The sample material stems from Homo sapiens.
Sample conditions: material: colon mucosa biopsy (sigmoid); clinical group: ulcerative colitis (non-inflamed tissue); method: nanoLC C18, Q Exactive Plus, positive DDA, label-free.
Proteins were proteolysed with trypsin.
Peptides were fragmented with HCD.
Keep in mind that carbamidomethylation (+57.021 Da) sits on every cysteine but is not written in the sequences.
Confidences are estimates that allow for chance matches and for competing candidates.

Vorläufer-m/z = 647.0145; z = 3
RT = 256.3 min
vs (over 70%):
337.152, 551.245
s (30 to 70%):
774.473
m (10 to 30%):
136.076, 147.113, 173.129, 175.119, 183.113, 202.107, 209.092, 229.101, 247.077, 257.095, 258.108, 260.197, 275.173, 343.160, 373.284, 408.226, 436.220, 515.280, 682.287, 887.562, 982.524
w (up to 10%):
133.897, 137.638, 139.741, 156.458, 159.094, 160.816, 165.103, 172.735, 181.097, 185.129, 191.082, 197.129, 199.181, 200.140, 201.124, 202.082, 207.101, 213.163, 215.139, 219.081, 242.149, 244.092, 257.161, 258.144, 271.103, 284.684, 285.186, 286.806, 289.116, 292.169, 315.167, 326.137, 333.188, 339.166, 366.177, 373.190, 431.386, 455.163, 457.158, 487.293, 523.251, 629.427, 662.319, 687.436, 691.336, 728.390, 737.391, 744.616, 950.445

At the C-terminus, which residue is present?
K, lysine.

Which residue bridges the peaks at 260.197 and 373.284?
The gap equals 113.087 and corresponds to leucine or isoleucine (L/I), which has a residue mass of 113.084.

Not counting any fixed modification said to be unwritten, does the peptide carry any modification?
Yes, it bears cyclisation to pyroglutamate on the N-terminus.

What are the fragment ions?
147.113: y(1)
173.129: int(IS-CO)
181.097: a(2)
183.113: int(IS-H2O)
191.082: b(2)-H2O
201.124: int(IS)
202.082: int(SN)
209.092: b(2)
219.081: int(DM-CO)
242.149: int(LQ)
247.077: int(DM)
258.108: int(QE)
260.197: y(2)
271.103: int(SNS-H2O)
289.116: int(SNS)
315.167: int(ISN)
337.152: b(3)
343.160: int(QVD)
373.190: int(MLQ)
373.284: y(3)
408.226: a(4)
436.220: b(4)
523.251: a(5)
551.245: b(5)
682.287: b(6)
687.436: y(6)
774.473: y(7)
887.562: y(8)

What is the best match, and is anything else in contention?
(pyro)-QPQVDMLQEISNSLLIK
Certainty: confident

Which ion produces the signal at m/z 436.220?
Identity of m/z 436.220: b(4) - the first 4 residues (QPQV), charge 1+.

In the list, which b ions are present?
b2, b3, b4, b5 and b6.